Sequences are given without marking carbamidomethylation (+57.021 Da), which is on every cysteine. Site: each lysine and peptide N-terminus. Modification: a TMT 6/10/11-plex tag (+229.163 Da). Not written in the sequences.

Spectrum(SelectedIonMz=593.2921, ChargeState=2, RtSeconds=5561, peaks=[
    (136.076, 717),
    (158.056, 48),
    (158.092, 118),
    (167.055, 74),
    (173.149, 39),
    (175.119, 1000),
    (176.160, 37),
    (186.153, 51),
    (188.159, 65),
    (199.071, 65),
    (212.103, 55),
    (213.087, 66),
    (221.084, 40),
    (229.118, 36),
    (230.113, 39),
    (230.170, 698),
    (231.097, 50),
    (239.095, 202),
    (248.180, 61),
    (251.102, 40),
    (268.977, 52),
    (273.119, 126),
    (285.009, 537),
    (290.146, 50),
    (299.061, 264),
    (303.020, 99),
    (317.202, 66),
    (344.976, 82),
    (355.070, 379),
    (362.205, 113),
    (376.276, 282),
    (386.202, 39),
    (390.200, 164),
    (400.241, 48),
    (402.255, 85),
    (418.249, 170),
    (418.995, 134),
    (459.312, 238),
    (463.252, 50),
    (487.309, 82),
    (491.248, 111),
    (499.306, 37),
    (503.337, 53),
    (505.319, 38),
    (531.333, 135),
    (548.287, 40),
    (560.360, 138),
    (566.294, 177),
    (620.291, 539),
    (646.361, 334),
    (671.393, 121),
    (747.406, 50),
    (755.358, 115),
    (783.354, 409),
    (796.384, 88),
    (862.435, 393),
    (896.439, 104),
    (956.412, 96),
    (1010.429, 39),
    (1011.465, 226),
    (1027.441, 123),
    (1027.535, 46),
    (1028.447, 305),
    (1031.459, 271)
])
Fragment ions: imm(Y) at 136.076, y1-NH3 at 158.092, y1 at 175.119, intact tag at 230.170, y2-NH3 at 273.119, y2 at 290.146, a1 at 362.205, y3-NH3 at 386.202, b1 at 390.200, a2 at 463.252, b2 at 491.248, y4-H2O at 548.287, y4 at 566.294, b3 at 620.291, a4 at 755.358, b4 at 783.354, y6 at 796.384, b5 at 896.439, b6 at 1011.465
Interpretation: CTEYLDR (0.99)
Mods: only the fixed ones
Elemental formula: C47[13C]4H81N12[15N]O17S
Calculated mass: 1184.5699 Da
Mass error: -0.2 ppm
Matched intensity: 46%
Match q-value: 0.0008
From protein: Vacuolar protein sorting-associated protein 4B (VPS4B, O75351)
Taxon: Homo sapiens
Observed mass: 1184.570 Da

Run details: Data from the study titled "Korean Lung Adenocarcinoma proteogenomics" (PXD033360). Sample: Homo sapiens. Experimental condition: material: lung tissue; clinical group: never-smoker lung adenocarcinoma without EGFR or ALK alteration; extract: tryptic peptides, high-pH reversed-phase fraction, global proteome; fraction: 10. Peptides were generated by digestion with trypsin. Spectra were acquired by HCD fragmentation; the instrument was Q Exactive.